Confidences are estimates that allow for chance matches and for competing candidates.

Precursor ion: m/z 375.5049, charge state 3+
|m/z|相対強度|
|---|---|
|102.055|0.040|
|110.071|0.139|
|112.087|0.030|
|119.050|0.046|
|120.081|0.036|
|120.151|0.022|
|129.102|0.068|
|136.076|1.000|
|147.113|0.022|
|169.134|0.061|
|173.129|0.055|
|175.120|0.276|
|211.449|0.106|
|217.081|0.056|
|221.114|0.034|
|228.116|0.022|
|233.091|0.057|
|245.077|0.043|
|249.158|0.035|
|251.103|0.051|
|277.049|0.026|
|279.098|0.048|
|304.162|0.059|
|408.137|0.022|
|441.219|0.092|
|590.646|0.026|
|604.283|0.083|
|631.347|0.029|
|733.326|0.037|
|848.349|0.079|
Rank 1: LYDEYHER (prob. 99%)
Modifications: none; Monoisotopic mass: 1123.4934 Da; Intensity explained: 78%; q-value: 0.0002; Protein: Glutathione peroxidase (H16_A3102, Q0K744); Position in protein: 48-55; Organism: Cupriavidus necator; Precursor neutral mass: 1123.493 Da; Order not shown by the fragments: L1-Y2
Peaks accounted for: 175.120 is y1, 304.162 is y2, 441.219 is y3, 221.114 is y3 2+, 604.283 is y4, 733.326 is y5, 848.349 is y6, 249.158 is a2, 217.081 is internal DE-CO, 245.077 is internal DE, 251.103 is internal YD-CO, 279.098 is internal YD, 102.055 is imm. E, 110.071 is imm. H, 112.087 is imm. R-NH3, 136.076 is imm. Y

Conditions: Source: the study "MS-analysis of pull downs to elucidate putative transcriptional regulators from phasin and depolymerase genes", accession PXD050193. Organism(s): Cupriavidus necator H16. The sample: strain: Re2058/pCB113 (derived from H16); material: promoter pull-down eluate from crude protein extract; medium: mineral salts medium with canola oil and urea; treatment: promoter DNA pull-down. Proteins were cut into peptides with trypsin. Instrument for these spectra: Q Exactive HF. Multiply charged fragments may be listed at their singly charged m/z, since the data were charge-deconvoluted.